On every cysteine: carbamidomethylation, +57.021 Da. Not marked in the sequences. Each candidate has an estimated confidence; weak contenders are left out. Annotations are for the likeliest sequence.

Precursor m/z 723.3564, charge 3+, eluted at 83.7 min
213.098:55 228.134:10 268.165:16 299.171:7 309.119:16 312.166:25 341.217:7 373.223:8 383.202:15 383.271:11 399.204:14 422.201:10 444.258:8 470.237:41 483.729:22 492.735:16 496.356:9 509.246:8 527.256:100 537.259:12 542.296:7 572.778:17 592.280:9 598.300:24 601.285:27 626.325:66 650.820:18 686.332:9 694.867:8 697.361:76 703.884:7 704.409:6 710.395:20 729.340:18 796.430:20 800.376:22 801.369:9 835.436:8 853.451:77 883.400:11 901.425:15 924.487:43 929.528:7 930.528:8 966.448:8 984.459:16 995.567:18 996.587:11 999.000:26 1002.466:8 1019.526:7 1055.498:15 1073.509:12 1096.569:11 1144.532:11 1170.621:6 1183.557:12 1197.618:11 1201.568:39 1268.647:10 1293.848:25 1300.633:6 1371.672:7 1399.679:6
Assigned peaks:
213.098 → y2 +GH
312.166 → y3 +V
383.202 → y4 +A
470.237 → y5 +S
527.256 → y6 +G
626.325 → y7 +V
697.361 → y8 +A
796.430 → y9 +V
853.451 → y10 +G
924.487 → y11 +A
1096.569 → y13 +TA
1197.618 → y14 +T
1268.647 → y15 +A
999.000 → y22^2+
509.246 → y6-18
835.436 → y10-18
309.119 → b3-17
422.201 → b4-17
228.134 → internal AGV
268.165 → internal PGL
299.171 → internal AAGV
399.204 → internal PGLM
598.300 → internal PGLMAQ
Best candidate: [Carbamyl]-QPGLMAQMATTAAGVAVGSAVGH, probability 0.99
Molecular formula: C90H150N28O30S2 | Theoretical neutral mass: 2167.0514 Da | Precursor mass error: -1.9 ppm | Explained intensity: 57% | Backbone bonds with an ion: 14 of 22

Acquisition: Taxonomy: Homo sapiens. Sample conditions: strain: BT-474; material: cultured breast cancer cells; extract: full proteome, hydrophilic strong anion exchange fractionation; fraction: 4. Fragment ions were generated by HCD.